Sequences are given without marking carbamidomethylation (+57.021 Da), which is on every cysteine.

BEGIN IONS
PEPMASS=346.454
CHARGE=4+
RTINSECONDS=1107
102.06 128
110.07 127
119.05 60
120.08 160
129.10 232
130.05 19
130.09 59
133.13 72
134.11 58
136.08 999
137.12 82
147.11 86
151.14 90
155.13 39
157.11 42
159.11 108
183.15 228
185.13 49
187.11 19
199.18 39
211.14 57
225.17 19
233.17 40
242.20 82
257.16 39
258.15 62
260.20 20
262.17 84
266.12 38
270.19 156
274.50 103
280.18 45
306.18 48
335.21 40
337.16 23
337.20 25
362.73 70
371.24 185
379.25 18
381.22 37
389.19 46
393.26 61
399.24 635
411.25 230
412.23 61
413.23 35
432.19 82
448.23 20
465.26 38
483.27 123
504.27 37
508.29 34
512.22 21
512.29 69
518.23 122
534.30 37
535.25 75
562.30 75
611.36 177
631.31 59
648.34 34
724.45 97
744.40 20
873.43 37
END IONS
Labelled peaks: 147.11 (y1 +K), 412.23 (y3 +HQ), 483.27 (y4 +A), 611.36 (y5 +K), 306.18 (y5++), 724.45 (y6 +L), 362.73 (y6++), 411.25 (y7++ +P), 274.50 (y7+++), 270.19 (b2 +RI), 399.24 (b3 +E), 562.30 (b4 +Y), 129.10 (y1-H2O), 130.09 (y1-NH3), 257.16 (y2-H2O), 258.15 (y2-NH3), 465.26 (y4-H2O), 381.22 (b3-H2O), 242.20 (a2), 371.24 (a3), 534.30 (a4), 183.15 (internal-PL-CO), 211.14 (internal-PL), 266.12 (internal-HQ), 337.16 (internal-AHQ), 337.20 (internal-KAH), 102.06 (Imm-E), 110.07 (Imm-H), 136.08 (Imm-Y)
Leading candidate: RIEYPLKAHQK (99%)
Modifications: none
Formula: C63H103N19O16
Matched intensity: 70%
Bonds covered: 8 of 10
Protein match: Hypoxia-inducible factor 1-alpha inhibitor (HIF1AN, Q9NWT6)
Protein's organism: Homo sapiens
Neutral mass: 1381.787 Da

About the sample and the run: In terms of species, the sample is from Homo sapiens. The proteins underwent trypsin digestion. MS/MS fragmentation: HCD.